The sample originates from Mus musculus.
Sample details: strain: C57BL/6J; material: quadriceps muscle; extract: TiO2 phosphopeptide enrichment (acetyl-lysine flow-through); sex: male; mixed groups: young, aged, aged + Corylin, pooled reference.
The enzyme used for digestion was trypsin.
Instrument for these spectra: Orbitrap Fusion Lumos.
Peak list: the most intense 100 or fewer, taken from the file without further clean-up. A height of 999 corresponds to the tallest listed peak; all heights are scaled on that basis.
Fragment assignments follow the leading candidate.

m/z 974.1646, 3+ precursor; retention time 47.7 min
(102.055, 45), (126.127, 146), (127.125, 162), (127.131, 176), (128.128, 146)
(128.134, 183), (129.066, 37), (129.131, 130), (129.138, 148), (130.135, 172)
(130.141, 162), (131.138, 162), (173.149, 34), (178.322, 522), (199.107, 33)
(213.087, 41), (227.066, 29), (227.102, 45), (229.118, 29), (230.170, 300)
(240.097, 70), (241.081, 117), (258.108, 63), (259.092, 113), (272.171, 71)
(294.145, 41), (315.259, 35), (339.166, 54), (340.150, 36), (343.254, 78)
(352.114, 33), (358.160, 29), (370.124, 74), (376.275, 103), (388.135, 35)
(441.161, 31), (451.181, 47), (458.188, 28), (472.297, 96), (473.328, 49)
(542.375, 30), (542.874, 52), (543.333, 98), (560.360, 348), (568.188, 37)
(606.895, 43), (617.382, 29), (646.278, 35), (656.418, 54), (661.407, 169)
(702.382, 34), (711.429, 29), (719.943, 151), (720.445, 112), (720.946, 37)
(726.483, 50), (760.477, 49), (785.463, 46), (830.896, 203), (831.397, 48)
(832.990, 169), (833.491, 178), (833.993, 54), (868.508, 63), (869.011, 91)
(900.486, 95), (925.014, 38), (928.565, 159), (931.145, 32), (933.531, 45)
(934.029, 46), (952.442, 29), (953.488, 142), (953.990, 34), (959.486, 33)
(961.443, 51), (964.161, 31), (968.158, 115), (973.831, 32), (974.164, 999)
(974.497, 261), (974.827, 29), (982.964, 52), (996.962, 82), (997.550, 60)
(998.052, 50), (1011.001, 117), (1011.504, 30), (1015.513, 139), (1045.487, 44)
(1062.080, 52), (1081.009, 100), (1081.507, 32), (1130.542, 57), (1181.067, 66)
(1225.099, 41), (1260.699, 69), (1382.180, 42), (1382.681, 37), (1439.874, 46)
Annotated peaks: [(376.28, "y1"), (560.36, "y3"), (661.41, "y4"), (760.48, "y5"), (928.57, "y7"), (1260.70, "y11"), (953.49, "y17++"), (1011.00, "y18++"), (1225.10, "y22++"), (343.25, "b1"), (472.30, "b2"), (543.33, "b3"), (656.42, "b4"), (785.46, "b5"), (900.49, "b6"), (1015.51, "b7"), (830.90, "b13++"), (961.44, "b16++"), (996.96, "b17++"), (1045.49, "b18++"), (1081.01, "b19++"), (1130.54, "b20++"), (1181.07, "b21++"), (272.17, "y3-NH3++"), (952.44, "b16-H2O++"), (315.26, "a1"), (968.16, "precursor-H2O+++"), (974.16, "precursor+++"), (199.11, "internal TP"), (340.15, "internal IED-H2O"), (358.16, "internal IED"), (102.06, "imm E"), (230.17, "cleaved tag"), (126.13, "reporter"), (127.13, "reporter"), (127.13, "reporter"), (128.13, "reporter"), (128.13, "reporter"), (129.13, "reporter"), (129.14, "reporter"), (130.14, "reporter"), (130.14, "reporter"), (131.14, "reporter"), (831.40, "b13++ isotope"), (953.99, "y17++ isotope"), (974.50, "precursor+++ isotope"), (974.83, "precursor+++ 2nd isotope"), (1011.50, "y18++ isotope"), (1081.51, "b19++ isotope")]
ID: [+229.1629]-LEAIEDDSGRETDSSSAPAVTPSK[+229.1629]
How sure: firm, 99%
PTMs: a TMT 6/10/11-plex tag on the N-terminus and a TMT 6/10/11-plex tag on K24; Elemental formula: C116[13C]8H204N30[15N]2O48; Share of listed intensity explained: 65%; Bond coverage: 15 of 23; Protein match: Ubiquitin carboxyl-terminal hydrolase 14 (Usp14, Q9JMA1); Order taken from the database: S8-D13, P22-S23